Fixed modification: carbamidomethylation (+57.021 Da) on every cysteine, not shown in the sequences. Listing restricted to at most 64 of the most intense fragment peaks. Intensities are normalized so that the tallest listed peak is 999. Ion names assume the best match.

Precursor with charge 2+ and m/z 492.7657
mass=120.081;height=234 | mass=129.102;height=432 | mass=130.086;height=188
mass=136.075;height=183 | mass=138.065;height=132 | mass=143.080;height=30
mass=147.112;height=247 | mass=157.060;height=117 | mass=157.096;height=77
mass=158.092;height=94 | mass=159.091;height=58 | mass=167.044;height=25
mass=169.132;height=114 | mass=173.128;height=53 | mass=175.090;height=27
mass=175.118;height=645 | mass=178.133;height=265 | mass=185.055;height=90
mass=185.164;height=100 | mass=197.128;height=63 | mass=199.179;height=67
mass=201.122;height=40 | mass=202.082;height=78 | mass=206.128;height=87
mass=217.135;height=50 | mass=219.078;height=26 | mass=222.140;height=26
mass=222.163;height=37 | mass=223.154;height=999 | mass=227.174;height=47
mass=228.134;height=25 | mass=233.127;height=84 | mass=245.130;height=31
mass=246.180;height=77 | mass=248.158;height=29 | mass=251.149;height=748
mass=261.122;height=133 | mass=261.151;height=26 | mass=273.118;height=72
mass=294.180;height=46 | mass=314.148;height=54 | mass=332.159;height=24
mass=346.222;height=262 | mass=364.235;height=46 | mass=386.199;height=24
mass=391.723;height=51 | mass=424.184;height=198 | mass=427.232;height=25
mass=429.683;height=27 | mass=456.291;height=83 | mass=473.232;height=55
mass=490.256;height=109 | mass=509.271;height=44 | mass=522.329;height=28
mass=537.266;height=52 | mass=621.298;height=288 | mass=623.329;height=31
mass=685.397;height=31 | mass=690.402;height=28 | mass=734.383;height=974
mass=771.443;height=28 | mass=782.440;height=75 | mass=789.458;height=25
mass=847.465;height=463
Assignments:
mz,ion
175.118,y1
490.256,y4
621.298,y5
734.383,y6
847.465,y7
251.149,b2
364.235,b3
158.092,y1-NH3
273.118,y2-NH3
386.199,y3-NH3
473.232,y4-NH3
346.222,b3-H2O
223.154,a2
173.128,internal SI-CO
199.179,internal LL-CO
201.122,internal SI
217.135,internal LM-CO
219.078,internal MS
227.174,internal LL
245.130,internal LM
332.159,internal LMS
Peptide: HLLMSIDR
Match confidence: 0.99
Alternative assignments: none found
Mods: none | Formula: C42H73N13O12S | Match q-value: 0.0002 | Protein: Small ribosomal subunit protein uS15m (Mrps15, Q9DC71) | Observed mass: 983.517 Da

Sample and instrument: This sample is of Mus musculus origin. Sample details: material: male germ cells; fraction: fraction 3. Protein cleavage by trypsin. Which instrument and fragmentation? Q Exactive HF and HCD.